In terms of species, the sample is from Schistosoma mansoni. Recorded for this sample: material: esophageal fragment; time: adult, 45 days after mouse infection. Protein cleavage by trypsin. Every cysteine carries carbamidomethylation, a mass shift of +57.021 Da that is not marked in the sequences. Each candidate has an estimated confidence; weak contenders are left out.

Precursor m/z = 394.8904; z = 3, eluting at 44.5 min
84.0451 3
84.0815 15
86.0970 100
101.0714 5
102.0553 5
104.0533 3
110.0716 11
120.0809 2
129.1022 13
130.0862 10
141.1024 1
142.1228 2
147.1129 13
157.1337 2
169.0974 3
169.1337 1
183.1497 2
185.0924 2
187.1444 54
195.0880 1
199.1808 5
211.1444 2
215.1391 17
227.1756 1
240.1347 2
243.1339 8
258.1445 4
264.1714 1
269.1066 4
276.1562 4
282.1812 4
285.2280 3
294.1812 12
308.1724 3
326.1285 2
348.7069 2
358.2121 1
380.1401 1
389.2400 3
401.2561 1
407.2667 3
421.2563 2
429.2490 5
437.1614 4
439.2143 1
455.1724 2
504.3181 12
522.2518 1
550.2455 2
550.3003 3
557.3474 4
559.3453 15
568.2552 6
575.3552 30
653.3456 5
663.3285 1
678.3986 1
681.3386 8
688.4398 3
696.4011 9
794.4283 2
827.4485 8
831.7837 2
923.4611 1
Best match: ILEMHGILEK, 0.99
PTMs: none
Calculated mass: 1181.6478 Da
Error: +1.3 ppm
Intensity explained: 61%
Bond coverage: 8 of 9
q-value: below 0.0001
Measured neutral mass: 1181.649 Da
Stretches of unproven order: none
Matched peaks: 84.0451: E-H2O immonium; 84.0815: K-NH3 immonium; 86.0970: L/I immonium; 102.0553: E immonium; 104.0533: M immonium; 110.0716: H immonium; 129.1022: y1-H2O; 130.0862: y1-NH3; 147.1129: y1; 195.0880: internal HG; 199.1808: a2; 215.1391: internal LE-CO; 227.1756: b2; 243.1339: internal LE; 258.1445: y2-H2O; 269.1066: internal MH; 276.1562: y2; 308.1724: internal HGI; 326.1285: internal MHG; 348.7069: y6++; 389.2400: y3; 421.2563: internal HGIL; 439.2143: internal MHGI; 455.1724: internal EMHG; 559.3453: y5; 653.3456: a6; 663.3285: b6-H2O; 678.3986: y6-H2O; 681.3386: b6; 696.4011: y6; 794.4283: b7; 827.4485: y7